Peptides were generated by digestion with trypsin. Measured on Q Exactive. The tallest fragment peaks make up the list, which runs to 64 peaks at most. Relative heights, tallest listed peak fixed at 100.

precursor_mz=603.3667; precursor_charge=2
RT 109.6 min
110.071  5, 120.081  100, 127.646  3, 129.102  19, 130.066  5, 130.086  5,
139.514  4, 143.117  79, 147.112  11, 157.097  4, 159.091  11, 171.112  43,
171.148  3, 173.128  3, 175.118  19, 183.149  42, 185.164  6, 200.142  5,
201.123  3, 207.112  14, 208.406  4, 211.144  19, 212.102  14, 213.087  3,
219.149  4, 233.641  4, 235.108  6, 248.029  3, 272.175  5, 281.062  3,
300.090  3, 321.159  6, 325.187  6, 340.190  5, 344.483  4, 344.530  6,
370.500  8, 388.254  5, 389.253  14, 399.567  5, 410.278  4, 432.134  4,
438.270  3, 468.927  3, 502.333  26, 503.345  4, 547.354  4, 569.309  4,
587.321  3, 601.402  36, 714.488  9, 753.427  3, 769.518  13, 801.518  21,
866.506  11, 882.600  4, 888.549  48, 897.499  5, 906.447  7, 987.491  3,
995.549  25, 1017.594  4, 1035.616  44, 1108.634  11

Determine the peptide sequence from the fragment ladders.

At charge 2+, a precursor m/z of 603.3667 gives a neutral mass of 1204.719 Da.

y series, C-terminal residue first, counted from water plus a proton (19.018):
y1 175.118: +156.100 = R
y3 389.253: +214.135 = tentatively L/I + T, order unknown
y4 502.333: +113.080 = L/I
y5 601.402: +99.069 = V
y6 714.488: +113.086 = L/I
y7 801.518: +87.030 = S
y8 888.549: +87.031 = S
y9 1035.616: +147.067 = F
MH+ - last y ion: 170.11 = tentatively A + V, or G + L/I, order unknown

Partial sequence: (170.11 Da)FSSLVL(214.135 Da)R. Any L could be I.

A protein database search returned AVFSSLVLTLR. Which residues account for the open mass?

170.11 = AV (calculated 170.106)
214.135 = TL (calculated 214.132)
The peptide's calculated mass is 1204.718 Da.

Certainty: 99%
Interpreted peaks: immonium F 120.081; a2 143.117; b2 171.112; internal-SL-CO 173.128; y1 175.118; internal-SL 201.123; internal-FS-CO 207.112; internal-FS 235.108; y3 389.253; y4 502.333; b6-H2O 587.321; y5 601.402; y6 714.488; y7 801.518; y8 888.549; y9 1035.616